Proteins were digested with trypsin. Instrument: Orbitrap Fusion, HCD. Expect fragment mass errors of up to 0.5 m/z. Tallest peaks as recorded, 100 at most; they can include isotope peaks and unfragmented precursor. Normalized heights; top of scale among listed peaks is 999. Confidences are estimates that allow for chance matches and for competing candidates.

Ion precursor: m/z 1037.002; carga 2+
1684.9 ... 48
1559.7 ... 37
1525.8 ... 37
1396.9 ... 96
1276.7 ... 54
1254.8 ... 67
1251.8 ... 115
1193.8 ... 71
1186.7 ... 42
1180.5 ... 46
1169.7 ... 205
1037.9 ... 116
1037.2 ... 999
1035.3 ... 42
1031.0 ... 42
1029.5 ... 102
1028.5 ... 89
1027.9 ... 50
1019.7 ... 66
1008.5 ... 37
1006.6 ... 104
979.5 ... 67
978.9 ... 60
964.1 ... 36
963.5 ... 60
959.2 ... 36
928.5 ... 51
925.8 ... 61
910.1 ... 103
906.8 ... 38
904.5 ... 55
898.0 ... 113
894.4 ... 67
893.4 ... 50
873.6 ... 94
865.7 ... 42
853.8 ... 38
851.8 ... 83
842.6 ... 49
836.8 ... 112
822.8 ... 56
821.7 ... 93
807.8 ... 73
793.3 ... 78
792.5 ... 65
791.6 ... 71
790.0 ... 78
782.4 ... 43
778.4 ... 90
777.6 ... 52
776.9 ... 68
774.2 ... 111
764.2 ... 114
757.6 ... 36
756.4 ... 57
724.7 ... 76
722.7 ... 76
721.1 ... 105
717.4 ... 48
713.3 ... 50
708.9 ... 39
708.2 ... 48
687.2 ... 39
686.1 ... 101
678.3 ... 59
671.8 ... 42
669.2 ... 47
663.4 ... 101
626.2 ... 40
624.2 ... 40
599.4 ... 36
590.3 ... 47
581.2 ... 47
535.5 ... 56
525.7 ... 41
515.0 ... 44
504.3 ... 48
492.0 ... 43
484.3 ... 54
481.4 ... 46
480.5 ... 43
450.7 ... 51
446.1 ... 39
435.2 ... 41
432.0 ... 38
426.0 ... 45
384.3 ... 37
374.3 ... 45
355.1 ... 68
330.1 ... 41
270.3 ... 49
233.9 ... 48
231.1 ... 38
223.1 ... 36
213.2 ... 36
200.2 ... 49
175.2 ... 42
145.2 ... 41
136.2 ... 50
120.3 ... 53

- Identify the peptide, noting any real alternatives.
  FLETGENLYIDDKSC[Carbamidomethyl]LR (confident, 99%)

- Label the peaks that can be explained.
  imm(Y) (136.2), y(1) (175.2), y(2)-H2O (270.3), y(4) (535.5), y(5) (663.4), y(6) (778.4), b(7) (791.6), y(14)++ (842.6), y(7) (893.4), b(8) (904.5), y(16)++ (963.5), y(8) (1006.6), y(9) (1169.7), y(11) (1396.9), y(12) (1525.8)

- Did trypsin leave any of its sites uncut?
  The count is 1, after K13.

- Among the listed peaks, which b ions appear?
  b7 and b8.